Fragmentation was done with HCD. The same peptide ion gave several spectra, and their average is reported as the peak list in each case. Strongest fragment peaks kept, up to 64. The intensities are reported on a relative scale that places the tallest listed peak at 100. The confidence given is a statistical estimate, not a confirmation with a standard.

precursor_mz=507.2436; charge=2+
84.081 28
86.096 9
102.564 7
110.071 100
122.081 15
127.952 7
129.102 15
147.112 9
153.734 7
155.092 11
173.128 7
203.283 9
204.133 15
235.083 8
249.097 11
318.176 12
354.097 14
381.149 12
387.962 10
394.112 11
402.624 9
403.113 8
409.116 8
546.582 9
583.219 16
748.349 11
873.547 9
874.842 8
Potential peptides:
1. HQDW[Oxidation]LNGK, probability 0.99
Chemical formula: C44H64N14O14
Order not shown by the fragments: H1-Q2
Assigned peaks:
110.071,Imm-H
84.081,Imm-K-17
583.219,b4
129.102,y1-18
204.133,y2
381.149,b3
318.176,y3
249.097,b2-17
748.349,y6
147.112,y1
86.096,Imm-L/I